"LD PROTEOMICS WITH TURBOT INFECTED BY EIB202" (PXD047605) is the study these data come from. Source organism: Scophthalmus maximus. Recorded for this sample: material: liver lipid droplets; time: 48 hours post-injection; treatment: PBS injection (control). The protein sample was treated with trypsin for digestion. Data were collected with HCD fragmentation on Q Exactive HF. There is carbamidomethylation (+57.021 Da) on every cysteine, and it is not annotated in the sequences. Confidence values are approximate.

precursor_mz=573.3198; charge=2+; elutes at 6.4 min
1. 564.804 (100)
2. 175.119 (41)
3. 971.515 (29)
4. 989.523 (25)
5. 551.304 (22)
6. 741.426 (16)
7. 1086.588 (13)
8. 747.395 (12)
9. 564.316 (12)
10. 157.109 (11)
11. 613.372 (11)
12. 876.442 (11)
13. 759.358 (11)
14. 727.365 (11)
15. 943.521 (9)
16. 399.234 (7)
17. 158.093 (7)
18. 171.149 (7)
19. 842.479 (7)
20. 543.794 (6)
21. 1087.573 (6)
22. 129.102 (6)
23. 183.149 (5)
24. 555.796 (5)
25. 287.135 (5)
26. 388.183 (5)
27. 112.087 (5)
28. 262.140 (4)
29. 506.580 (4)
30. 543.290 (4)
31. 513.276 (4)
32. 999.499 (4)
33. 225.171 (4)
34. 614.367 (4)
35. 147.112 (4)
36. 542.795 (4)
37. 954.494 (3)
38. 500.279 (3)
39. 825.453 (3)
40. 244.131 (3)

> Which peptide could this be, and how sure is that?
1. RIETLQTER | high

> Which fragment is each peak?
- R-NH3 immonium, 112.09
- y1-H2O, 157.11
- y1-NH3, 158.09
- y1, 175.12
- y2-NH3, 287.14
- y3-NH3, 388.18
- b3, 399.23
- b4, 500.28
- precursor-H2O²⁺, 564.32
- precursor-NH3²⁺, 564.80
- b5, 613.37
- b6, 741.43
- y6, 747.40
- b7-NH3, 825.45
- b7, 842.48
- y7, 876.44
- a8, 943.52
- b8-NH3, 954.49
- b8, 971.52
- y8, 989.52

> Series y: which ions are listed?
y1, y6, y7 and y8.

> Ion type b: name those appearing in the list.
b3, b4, b5, b6, b7 and b8.

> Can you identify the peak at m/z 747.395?
Identity of m/z 747.395: y6 - the last 6 residues (TLQTER), charge 1+.

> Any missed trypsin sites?
The enzyme failed to cut after R1, giving a count of 1.